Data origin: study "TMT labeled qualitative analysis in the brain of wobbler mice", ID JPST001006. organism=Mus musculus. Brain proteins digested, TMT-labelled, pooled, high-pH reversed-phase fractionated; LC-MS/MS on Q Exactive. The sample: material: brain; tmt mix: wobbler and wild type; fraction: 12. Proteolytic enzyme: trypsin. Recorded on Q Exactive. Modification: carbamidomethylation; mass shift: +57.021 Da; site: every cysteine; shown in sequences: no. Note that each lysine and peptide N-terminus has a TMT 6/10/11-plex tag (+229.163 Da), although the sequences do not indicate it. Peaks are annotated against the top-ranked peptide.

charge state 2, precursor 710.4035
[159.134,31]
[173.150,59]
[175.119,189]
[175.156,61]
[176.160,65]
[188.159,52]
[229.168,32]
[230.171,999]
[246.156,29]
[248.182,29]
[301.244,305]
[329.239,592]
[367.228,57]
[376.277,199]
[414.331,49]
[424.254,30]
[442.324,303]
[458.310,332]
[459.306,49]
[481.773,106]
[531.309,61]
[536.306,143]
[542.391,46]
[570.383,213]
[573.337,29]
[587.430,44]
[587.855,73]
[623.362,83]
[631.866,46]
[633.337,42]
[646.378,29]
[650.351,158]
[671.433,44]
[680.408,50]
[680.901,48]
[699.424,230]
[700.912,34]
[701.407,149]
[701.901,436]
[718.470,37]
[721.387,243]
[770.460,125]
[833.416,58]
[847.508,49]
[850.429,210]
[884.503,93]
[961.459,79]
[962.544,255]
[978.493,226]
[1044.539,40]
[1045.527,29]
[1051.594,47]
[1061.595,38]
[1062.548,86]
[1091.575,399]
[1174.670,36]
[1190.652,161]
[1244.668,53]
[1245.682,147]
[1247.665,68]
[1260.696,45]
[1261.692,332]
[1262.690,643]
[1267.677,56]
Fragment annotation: 376.28 y1 +K | 536.31 y2 +C | 650.35 y3 +N | 721.39 y4 +A | 850.43 y5 +E | 978.49 y6 +Q | 1091.58 y7 +L | 329.24 b1 +V | 442.32 b2 +L | 570.38 b3 +Q | 699.42 b4 +E | 770.46 b5 +A | 884.50 b6 +N | 1044.54 b7 +C | 961.46 y6-NH3 | 301.24 a1 | 414.33 a2 | 542.39 a3 | 671.43 a4 | 701.41 parent-H2O(2+) | 230.17 intact tag
Peptide: VLQEANCK, secure, 99%
Chemical formula: C55[13C]8H108N14[15N]2O18S | Mass error: -2.3 ppm | Matched intensity: 53% | Cleavages seen: 7 of 7 | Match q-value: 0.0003 | Protein's organism: Mus musculus